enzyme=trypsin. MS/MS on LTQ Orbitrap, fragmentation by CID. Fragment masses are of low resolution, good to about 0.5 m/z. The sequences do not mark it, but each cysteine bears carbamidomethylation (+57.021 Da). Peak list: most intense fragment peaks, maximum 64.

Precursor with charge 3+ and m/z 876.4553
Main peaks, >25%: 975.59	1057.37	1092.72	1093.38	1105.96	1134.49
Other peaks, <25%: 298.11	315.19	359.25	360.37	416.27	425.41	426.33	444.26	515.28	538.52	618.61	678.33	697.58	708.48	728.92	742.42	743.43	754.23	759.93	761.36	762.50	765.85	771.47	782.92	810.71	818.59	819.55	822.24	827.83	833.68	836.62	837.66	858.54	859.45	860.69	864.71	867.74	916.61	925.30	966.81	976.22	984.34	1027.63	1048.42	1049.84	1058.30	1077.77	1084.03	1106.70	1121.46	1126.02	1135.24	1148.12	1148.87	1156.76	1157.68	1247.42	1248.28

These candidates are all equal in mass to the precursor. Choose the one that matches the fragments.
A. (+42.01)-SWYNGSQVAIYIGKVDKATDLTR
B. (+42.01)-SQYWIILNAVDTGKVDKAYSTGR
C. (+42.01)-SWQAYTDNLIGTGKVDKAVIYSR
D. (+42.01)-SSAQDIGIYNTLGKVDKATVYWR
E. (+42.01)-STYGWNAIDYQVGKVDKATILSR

Option C, (+42.01)-SWQAYTDNLIGTGKVDKAVIYSR. How many b and y ions does each candidate match? 3 for A, 3 for B, 18 for C, 4 for D and 2 for E.

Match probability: 99%
Fragment matches: {"298.11": "b2-H2O", "416.27": "a3", "425.41": "y3", "444.26": "b3", "515.28": "b4", "618.61": "y11^2", "678.33": "b5", "697.58": "y13^2 or b19^3", "708.48": "y6", "754.23": "y14^2", "761.36": "b6-H2O", "810.71": "y15^2", "819.55": "y7-NH3", "833.68": "y22^3", "836.62": "y7", "837.66": "y7 M+1", "867.74": "y16^2", "925.30": "y17^2", "975.59": "y18^2", "1048.42": "y19-H2O^2 or y19-NH3^2", "1057.37": "y19^2", "1084.03": "y20-NH3^2 or y20-H2O^2", "1092.72": "y20^2", "1121.46": "b9", "1156.76": "y21^2"}